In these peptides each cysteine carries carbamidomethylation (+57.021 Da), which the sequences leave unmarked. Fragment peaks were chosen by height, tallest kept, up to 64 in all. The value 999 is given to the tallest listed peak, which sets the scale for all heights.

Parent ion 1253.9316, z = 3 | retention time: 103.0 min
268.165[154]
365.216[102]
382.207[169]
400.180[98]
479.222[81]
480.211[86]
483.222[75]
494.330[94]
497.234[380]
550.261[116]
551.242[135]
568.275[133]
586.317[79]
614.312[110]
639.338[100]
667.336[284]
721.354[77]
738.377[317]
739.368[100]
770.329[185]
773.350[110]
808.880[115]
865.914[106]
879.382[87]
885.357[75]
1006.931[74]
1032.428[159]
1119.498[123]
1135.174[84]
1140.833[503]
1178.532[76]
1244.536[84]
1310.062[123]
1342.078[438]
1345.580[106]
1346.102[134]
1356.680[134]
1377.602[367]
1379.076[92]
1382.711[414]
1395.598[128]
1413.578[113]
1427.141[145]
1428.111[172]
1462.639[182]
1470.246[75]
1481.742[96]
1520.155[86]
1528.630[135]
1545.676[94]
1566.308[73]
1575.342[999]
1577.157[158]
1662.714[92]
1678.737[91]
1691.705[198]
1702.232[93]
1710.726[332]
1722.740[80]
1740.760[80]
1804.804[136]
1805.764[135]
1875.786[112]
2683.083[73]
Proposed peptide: ILIPGINDAVAPVTDEEHALYDH(ox)IDFDM(ox)EEFAK - 70%; else other - 30%
Observed mass: 3758.773 Da
Annotated peaks:
* 268.165 = internal IPG
* 365.216 = y3
* 382.207 = internal PGIN
* 400.180 = internal GIND
* 494.330 = b5
* 497.234 = internal PGIND
* 770.329 = y6
* 885.357 = y7
* 1006.931 = y16++
* 1032.428 = y8
* 1140.833 = y30+++
* 1178.532 = y31+++
* 1342.078 = y22++
* 1377.602 = y23++
* 1395.598 = y11-H2O
* 1413.578 = y11
* 1427.141 = y24++
* 1462.639 = y25++
* 1520.155 = y26++
* 1528.630 = y12
* 1577.157 = y27++
* 1691.705 = y13
* 1702.232 = y30-NH3++
* 1710.726 = y30++
* 1740.760 = y14-CH4SO
* 1804.804 = y14
* 1875.786 = y15
* 2683.083 = y22

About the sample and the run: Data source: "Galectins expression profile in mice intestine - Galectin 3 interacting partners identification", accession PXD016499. Biological source: Mus musculus. Recorded for this sample: strain: C57BL/6; material: jejunum enterocytes. Protein digestion was performed with trypsin. Peptide fragmentation: HCD.